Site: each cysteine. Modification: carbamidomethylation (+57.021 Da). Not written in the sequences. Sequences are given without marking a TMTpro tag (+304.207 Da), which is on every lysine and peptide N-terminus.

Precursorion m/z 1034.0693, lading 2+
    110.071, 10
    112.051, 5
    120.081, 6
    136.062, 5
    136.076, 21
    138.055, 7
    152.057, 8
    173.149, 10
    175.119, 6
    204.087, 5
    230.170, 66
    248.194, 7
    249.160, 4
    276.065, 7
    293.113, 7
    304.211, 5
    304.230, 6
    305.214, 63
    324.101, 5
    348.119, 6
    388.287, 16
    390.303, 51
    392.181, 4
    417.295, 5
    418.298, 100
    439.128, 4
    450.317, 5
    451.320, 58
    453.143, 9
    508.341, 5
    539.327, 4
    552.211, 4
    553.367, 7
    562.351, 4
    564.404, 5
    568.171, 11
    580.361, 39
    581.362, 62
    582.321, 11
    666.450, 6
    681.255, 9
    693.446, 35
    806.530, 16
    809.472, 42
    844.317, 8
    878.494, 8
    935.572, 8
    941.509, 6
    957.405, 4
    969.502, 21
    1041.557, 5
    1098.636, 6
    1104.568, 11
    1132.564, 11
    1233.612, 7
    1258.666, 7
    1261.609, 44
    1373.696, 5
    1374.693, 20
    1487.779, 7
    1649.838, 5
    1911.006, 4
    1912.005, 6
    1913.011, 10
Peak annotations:
451.320,y1 +K
580.361,y2 +E
693.446,y3 +I
806.530,y4 +I
935.572,y5 +E
1098.636,y6 +Y
1258.666,y7 +C
1373.696,y8 +D
1649.838,y10 +YI
418.298,b1 +I
581.362,b2 +Y
809.472,b4 +ID
969.502,b5 +C
1132.564,b6 +Y
1261.609,b7 +E
1374.693,b8 +I
1487.779,b9 +I
562.351,y2-H2O
390.303,a1
553.367,a2
666.450,a3
941.509,a5
1104.568,a6
1233.612,a7
276.065,DC internal
293.113,YE internal
324.101,CY internal
392.181,YID internal
439.128,DCY internal
453.143,CYE internal
552.211,YIDC internal
568.171,DCYE internal
136.076,immonium Y
305.214,whole tag
ID: IYIDCYEIIEK [0.99]
PTMs: only the fixed ones
Calculated mass: 2066.1255 Da
Precursor mass error: -0.7 ppm
Matched intensity: 73%
Cleavages seen: 10 of 10
From protein: Collagen alpha-1(XII) chain (COL12A1, Q99715)
Location: 2662-2672
Precursor neutral mass: 2066.124 Da
Order not fixed by the main ion series: none

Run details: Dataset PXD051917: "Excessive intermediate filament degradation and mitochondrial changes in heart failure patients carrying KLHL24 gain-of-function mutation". Sampled organism(s): Homo sapiens. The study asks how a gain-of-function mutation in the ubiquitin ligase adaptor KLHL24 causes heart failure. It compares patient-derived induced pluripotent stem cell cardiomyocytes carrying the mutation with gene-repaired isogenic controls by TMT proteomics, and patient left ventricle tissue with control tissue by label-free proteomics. Protein cleavage by trypsin. The spectra come from Orbitrap Exploris 480, and fragmentation was by HCD.